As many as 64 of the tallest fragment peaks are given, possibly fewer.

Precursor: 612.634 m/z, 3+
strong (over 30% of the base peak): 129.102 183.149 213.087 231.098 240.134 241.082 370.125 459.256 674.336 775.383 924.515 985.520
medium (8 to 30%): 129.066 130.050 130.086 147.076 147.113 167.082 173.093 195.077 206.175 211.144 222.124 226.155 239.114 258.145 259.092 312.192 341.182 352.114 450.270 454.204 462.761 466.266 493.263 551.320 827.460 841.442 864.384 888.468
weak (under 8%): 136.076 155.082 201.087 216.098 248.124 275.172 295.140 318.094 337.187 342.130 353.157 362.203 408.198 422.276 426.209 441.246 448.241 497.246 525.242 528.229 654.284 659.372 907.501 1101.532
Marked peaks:
129.102,y1-H2O+
130.086,y1-NH3+
147.113,y1+
173.093,y3-NH3++
231.098,a2+
241.082,b2-H2O+
258.145,y2-NH3+
259.092,b2+
275.172,y2+
353.157,int NTH
362.203,y3+
370.125,b3-H2O+
441.246,y4-H2O+
454.204,int TNTH
459.256,y4+
462.761,y9++
466.266,int PPASL
659.372,y6+
827.460,y8+
924.515,y9+
Putative peptide: EEEATNTHPPASLPSQK
Certainty: 99%
Explained intensity: 45% | Bond coverage: 8 of 16 | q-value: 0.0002 | Protein match: Chromogranin-A (CHGA, P10645) | Taxon: Homo sapiens | Neutral mass: 1834.880 Da | Residues the ladder does not order: E3-H8, P10-A11, S12-L13

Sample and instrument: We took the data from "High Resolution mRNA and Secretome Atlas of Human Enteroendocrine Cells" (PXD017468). The sample was sourced from Homo sapiens. Experimental condition: material: organoid conditioned medium; treatment: forskolin; dose: 10 µM; time: 24 h secretion after 5 days differentiation; extract: 10 kDa filtrate, endogenous peptides. The enzyme used for digestion was trypsin. Setup: Q Exactive HF, HCD.